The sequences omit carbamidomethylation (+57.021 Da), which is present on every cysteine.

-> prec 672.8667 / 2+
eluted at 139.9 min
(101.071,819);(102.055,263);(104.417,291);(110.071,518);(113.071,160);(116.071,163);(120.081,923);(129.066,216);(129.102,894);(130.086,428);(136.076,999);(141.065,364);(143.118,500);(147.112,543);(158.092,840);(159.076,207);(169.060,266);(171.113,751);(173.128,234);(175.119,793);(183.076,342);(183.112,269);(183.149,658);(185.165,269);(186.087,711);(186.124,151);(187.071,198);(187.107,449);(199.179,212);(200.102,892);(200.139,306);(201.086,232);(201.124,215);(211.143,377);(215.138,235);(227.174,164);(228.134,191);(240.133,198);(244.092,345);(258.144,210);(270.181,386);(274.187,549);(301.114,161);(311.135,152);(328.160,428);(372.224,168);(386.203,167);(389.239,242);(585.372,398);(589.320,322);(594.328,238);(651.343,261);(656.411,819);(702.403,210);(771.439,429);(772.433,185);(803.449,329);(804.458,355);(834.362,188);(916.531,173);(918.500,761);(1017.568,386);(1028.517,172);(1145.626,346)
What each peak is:
mz,ion
175.12,y1
585.37,y5
656.41,y6
771.44,y7
918.50,y8
1017.57,y9
1145.63,y10
200.10,b2
328.16,b3
158.09,y1-NH3
183.08,b2-NH3
311.14,b3-NH3
101.07,Imm-Q
120.08,Imm-F
Hits:
  AQQVFDAPIVTR, 99%
Modifications: none | Elemental formula: C60H97N17O18 | Calculated mass: 1343.7197 Da | Intensity explained: 34% | Cleavages seen: 7 of 11 | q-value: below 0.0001 | Protein match: Peptide methionine sulfoxide reductase MsrA (msrA, A0ABR4RHU4) | Residues: 127-138 | Organism: Bordetella bronchiseptica | Neutral mass: 1343.719 Da | Residues whose order the peaks leave open: A1-Q2, P8-T11
Further peaks fit a co-eluting peptide: NADQLTIAEIEK (2+, m/z 672.85): y1 147.11, b2 186.09, b3 301.11, y3 389.24, y5 589.32, y6 702.40, y7 803.45, y8 916.53

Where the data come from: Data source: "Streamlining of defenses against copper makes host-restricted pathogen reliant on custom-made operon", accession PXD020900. Biological source: Bordetella bronchiseptica. French press lysis; ultracentrifugation into soluble and insoluble fractions; short SDS-PAGE stacking, one gel slice per sample, in-gel trypsin digestion; nanoLC C18 500 mm, 170 min gradient; Q Exactive HCD top-15 DDA. The enzyme used for digestion was trypsin. These spectra were measured on Q Exactive.